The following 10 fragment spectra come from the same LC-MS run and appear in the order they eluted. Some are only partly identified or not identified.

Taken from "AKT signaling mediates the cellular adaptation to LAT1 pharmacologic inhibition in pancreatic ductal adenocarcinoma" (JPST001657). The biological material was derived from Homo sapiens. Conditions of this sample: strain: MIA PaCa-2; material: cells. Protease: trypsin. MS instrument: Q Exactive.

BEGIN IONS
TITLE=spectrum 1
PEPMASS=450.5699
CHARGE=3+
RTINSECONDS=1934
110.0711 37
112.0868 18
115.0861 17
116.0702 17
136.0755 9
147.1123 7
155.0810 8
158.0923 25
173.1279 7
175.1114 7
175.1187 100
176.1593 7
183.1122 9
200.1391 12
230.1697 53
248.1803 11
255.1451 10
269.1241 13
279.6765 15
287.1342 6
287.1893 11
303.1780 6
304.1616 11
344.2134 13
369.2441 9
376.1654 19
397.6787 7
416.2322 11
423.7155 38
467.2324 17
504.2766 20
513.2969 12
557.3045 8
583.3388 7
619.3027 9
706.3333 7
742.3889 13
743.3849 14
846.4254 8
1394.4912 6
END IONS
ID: [TMT6plex]-RSGNSDSIER (confidence 0.95)
Organism: Homo sapiens
Observed mass: 1348.688 Da
Residues the ladder does not order: R1-N4
Peak labels: [(175.1187, "y1"), (304.1616, "y2"), (504.2766, "y4"), (619.3027, "y5"), (706.3333, "y6"), (846.4254, "b6"), (423.7155, "b6++"), (467.2324, "b7++"), (158.0923, "y1-NH3"), (287.1342, "y2-NH3"), (513.2969, "b3-NH3"), (112.0868, "imm R-NH3"), (230.1697, "tag ion")]

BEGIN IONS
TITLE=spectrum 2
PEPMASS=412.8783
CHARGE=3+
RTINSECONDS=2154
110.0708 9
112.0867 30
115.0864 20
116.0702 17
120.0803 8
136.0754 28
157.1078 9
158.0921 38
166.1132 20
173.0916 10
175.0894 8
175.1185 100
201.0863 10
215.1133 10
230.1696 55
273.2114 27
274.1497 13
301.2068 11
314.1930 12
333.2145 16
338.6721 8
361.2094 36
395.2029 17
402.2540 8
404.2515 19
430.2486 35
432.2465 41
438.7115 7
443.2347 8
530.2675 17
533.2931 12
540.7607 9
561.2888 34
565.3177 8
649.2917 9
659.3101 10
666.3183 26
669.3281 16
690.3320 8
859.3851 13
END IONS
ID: [TMT6plex]-MAEESERR (confidence 0.99)
Organism: Homo sapiens
Observed mass: 1235.613 Da
Residues the ladder does not order: S5-E6
Peak labels: [(175.1185, "y1"), (166.1132, "y2++"), (274.1497, "y4++"), (338.6721, "y5++"), (438.7115, "y7++"), (361.2094, "b1"), (432.2465, "b2"), (561.2888, "b3"), (690.3320, "b4"), (157.1078, "y1-H2O"), (158.0921, "y1-NH3"), (314.1930, "y2-NH3"), (443.2347, "y3-NH3"), (530.2675, "y4-NH3"), (659.3101, "y5-NH3"), (859.3851, "y7-NH3"), (333.2145, "a1"), (404.2515, "a2"), (533.2931, "a3"), (173.0916, "internal AE-CO"), (201.0863, "internal AE"), (112.0867, "imm R-NH3"), (230.1696, "tag ion")]

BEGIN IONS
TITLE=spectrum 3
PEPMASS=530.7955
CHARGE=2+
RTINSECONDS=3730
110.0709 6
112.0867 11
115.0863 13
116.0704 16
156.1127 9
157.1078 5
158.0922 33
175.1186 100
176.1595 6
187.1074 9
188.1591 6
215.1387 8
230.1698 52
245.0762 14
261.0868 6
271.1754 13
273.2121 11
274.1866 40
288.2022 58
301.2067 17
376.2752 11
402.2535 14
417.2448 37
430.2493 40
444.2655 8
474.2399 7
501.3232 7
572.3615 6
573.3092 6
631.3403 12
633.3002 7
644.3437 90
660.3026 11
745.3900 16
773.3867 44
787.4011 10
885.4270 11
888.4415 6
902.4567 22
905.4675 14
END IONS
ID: [TMT6plex]-AEVDELR (confidence 0.65)
Observed mass: 1059.576 Da
Peak labels: [(175.1186, "y1"), (288.2022, "y2"), (417.2448, "y3"), (631.3403, "y5"), (301.2067, "b1"), (430.2493, "b2"), (644.3437, "b4"), (773.3867, "b5"), (157.1078, "y1-H2O"), (158.0922, "y1-NH3"), (271.1754, "y2-NH3"), (273.2121, "a1"), (402.2535, "a2"), (501.3232, "a3"), (745.3900, "a5"), (245.0762, "internal DE"), (112.0867, "imm R-NH3"), (230.1698, "tag ion")]

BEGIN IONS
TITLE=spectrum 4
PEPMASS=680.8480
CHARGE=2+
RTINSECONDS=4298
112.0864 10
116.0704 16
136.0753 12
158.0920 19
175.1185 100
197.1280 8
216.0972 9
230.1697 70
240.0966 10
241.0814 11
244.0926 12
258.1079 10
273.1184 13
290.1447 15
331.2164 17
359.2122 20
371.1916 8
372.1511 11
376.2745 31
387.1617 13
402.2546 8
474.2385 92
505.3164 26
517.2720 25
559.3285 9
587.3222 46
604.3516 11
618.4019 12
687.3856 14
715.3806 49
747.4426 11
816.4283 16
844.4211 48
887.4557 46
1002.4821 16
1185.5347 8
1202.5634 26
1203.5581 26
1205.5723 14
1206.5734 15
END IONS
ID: [TMT6plex]-EDLQELNDR (confidence 0.99)
Organism: Homo sapiens
Observed mass: 1359.681 Da
Residues the ladder does not order: L6-N7
Peak labels: [(175.1185, "y1"), (290.1447, "y2"), (517.2720, "y4"), (887.4557, "y7"), (1002.4821, "y8"), (359.2122, "b1"), (474.2385, "b2"), (587.3222, "b3"), (715.3806, "b4"), (844.4211, "b5"), (158.0920, "y1-NH3"), (273.1184, "y2-NH3"), (387.1617, "y3-NH3"), (331.2164, "a1"), (559.3285, "a3"), (687.3856, "a4"), (816.4283, "a5"), (240.0966, "internal QE-H2O"), (258.1079, "internal QE"), (371.1916, "internal LQE"), (112.0864, "imm R-NH3"), (230.1697, "tag ion")]

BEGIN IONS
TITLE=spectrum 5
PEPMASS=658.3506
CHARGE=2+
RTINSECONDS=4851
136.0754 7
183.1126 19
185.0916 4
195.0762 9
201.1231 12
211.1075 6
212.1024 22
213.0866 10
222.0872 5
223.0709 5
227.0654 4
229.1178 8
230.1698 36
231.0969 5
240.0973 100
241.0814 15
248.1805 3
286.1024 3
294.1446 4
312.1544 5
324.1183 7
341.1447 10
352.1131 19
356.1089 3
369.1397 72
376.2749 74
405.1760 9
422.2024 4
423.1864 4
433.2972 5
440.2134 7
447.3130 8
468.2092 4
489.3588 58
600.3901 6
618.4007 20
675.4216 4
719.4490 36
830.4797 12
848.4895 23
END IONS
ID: no confident match
Observed mass: 1314.687 Da

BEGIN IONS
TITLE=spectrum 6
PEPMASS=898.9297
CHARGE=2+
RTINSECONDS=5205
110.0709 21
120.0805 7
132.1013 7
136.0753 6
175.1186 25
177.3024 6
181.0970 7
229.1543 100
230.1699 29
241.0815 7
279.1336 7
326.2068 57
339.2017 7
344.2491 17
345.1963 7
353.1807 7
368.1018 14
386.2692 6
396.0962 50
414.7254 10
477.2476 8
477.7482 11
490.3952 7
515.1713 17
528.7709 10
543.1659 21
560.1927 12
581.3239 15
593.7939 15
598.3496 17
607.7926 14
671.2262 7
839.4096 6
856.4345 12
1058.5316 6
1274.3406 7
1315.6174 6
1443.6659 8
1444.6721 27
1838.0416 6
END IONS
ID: [TMT6plex]-RPDEEPMEEEPPL (confidence 0.75)
Observed mass: 1795.845 Da
Peak labels: [(132.1013, "y1"), (229.1543, "y2"), (326.2068, "y3"), (386.2692, "b1"), (598.3496, "b3"), (856.4345, "b5"), (477.2476, "b6++"), (581.3239, "b3-NH3"), (839.4096, "b5-NH3"), (230.1699, "tag ion")]

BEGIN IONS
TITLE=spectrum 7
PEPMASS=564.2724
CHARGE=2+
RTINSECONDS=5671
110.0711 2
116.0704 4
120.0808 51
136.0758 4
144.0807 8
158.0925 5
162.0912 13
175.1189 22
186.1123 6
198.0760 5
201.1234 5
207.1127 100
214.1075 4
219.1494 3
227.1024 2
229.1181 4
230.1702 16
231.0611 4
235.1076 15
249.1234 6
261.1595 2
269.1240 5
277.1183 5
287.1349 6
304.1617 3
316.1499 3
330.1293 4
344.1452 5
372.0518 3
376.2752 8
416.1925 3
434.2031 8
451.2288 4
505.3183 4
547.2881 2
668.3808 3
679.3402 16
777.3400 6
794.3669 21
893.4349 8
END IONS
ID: not identified
Observed mass: 1126.530 Da

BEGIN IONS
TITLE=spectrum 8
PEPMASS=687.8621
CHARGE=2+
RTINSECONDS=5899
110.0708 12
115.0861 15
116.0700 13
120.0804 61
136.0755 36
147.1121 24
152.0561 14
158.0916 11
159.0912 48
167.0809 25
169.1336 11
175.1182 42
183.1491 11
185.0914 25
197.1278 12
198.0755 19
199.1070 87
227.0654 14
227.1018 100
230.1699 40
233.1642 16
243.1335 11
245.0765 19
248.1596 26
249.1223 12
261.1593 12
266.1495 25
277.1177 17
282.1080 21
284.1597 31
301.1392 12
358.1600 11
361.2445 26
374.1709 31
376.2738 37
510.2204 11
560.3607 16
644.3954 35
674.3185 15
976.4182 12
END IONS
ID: unknown
Observed mass: 1373.710 Da

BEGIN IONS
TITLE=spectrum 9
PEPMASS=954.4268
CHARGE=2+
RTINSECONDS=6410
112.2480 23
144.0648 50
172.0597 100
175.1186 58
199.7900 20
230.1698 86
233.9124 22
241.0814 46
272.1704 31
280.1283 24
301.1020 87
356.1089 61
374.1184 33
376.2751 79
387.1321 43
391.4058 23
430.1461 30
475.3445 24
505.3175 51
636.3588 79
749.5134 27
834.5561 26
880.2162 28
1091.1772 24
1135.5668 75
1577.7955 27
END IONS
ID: unassigned
Observed mass: 1906.839 Da

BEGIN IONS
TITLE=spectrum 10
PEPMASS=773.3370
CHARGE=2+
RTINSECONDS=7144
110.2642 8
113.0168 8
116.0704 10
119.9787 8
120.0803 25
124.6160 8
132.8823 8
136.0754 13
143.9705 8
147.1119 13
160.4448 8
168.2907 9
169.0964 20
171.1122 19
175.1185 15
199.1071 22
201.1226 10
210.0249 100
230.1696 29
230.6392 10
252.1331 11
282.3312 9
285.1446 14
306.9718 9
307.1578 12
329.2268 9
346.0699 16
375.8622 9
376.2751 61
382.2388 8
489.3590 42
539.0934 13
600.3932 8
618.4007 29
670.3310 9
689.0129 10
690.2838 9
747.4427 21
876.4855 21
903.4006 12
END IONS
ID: unassigned
Observed mass: 1544.659 Da